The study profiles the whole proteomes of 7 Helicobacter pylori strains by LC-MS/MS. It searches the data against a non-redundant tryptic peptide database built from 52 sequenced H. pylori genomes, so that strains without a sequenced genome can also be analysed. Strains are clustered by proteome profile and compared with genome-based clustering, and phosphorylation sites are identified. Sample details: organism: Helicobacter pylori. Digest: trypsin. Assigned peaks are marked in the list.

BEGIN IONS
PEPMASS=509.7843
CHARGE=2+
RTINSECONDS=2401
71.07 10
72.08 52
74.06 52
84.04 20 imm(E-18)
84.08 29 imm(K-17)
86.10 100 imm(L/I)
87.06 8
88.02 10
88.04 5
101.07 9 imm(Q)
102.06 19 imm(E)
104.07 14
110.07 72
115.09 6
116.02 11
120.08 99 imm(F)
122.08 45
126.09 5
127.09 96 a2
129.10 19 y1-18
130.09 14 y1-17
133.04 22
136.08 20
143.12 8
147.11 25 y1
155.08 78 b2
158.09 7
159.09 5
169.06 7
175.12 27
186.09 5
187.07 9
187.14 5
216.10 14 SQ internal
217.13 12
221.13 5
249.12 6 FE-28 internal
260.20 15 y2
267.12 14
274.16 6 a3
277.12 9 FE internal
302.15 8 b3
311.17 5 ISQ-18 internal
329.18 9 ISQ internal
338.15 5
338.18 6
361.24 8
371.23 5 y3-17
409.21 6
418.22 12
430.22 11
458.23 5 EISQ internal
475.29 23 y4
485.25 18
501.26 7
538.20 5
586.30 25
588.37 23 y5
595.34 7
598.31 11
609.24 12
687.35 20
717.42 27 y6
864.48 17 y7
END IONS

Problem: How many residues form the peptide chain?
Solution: The peptide has 9 residues.

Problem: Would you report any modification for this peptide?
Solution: No modifications to list.

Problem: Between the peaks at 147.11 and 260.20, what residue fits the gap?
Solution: Taking the difference yields 113.09, in agreement with leucine or isoleucine (L/I), residue mass 113.08.

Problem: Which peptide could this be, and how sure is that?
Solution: GPFEISQIK [99%]

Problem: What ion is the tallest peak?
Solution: The signal at m/z 86.10 is annotated imm(L/I): the immonium ion of leucine or isoleucine.

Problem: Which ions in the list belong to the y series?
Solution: y1, y2, y4, y5, y6 and y7.

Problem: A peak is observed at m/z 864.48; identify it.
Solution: m/z 864.48 corresponds to y7, i.e. the last 7 residues (FEISQIK), charge 1+.